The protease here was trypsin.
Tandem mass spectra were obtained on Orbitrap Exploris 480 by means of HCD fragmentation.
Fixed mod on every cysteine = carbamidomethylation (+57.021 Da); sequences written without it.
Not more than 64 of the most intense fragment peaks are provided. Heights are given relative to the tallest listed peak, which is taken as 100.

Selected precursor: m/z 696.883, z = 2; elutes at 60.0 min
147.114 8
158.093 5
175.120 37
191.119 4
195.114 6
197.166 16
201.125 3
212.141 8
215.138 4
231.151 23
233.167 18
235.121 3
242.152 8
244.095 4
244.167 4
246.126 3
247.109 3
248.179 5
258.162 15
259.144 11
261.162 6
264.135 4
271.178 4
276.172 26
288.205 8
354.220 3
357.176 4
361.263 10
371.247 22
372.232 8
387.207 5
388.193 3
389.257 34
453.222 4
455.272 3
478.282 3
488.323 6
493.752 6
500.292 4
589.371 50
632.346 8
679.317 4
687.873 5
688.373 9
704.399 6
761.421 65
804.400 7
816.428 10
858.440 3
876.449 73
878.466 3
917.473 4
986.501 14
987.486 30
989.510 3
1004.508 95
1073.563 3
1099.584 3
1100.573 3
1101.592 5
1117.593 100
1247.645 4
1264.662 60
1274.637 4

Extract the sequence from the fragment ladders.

At charge 2+, a precursor m/z of 696.883 gives a neutral mass of 1391.751 Da.

y ions, from the C-terminus, starting at water plus a proton (19.018):
y1 175.120: +156.102 = R
y2 288.205: +113.085 = L/I
y4 488.323: +200.118 = possibly L/I + S, or T + V (order not shown)
y5 589.371: +101.048 = T
y6 704.399: +115.028 = D
y7 761.421: +57.022 = G
y8 876.449: +115.028 = D
y10 1117.593: +241.144 = possibly L/I + Q (order not shown)
y11 1264.662: +147.069 = F
The gap from the last y ion to the whole peptide (MH+) is 128.10, which corresponds to K

The b series is read from the N-terminus and starts from a proton (1.007):
b2 276.172: +275.165 = possibly F + K (order not shown)
b3 389.257: +113.085 = L/I
b5 632.346: +243.089 = possibly D + Q, or E + N, or G + W (order not shown)
b7 804.400: +172.054 = possibly D + G (order not shown)
b9 1004.508: +200.108 = possibly L/I + S, or T + V (order not shown)
Remaining mass between the last b ion and MH+ - H2O: 370.24 = an unresolved gap

Given the precursor mass, the b ion at 389.257 and the y ion at 876.449 break bonds that are 128.06 apart: Q
Given the precursor mass, the b ion at 1004.508 and the y ion at 488.323 break bonds that are 99.06 apart: V
Given the precursor mass, the b ion at 1004.508 and the y ion at 288.205 break bonds that are 101.05 apart: T

The matched sequence, KFIQDGDTVTLR, has a theoretical mass of 1391.741 Da. The masses do not tell L from I, so that choice is not read from the ladders.

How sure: 99%
Matched peaks: 158.093: y(1)-17, 175.120: y(1), 201.125: internal TV, 233.167: internal FI-28, 242.152: internal IQ, 244.095: internal QD, 248.179: a(2), 258.162: b(2)-18, 259.144: b(2)-17, 261.162: internal FI, 271.178: y(2)-17, 276.172: b(2), 288.205: y(2), 361.263: a(3), 371.247: b(3)-18, 372.232: b(3)-17, 389.257: b(3), 453.222: b(8)^2, 488.323: y(4), 493.752: b(9)-18^2, 500.292: b(4)-17, 589.371: y(5), 632.346: b(5), 687.873: prec-18^2, 688.373: prec-17^2, 704.399: y(6), 761.421: y(7), 804.400: b(7), 858.440: y(8)-18, 876.449: y(8), 986.501: b(9)-18, 987.486: b(9)-17, 1004.508: b(9), 1099.584: y(10)-18, 1100.573: y(10)-17, 1117.593: y(10), 1247.645: y(11)-17, 1264.662: y(11)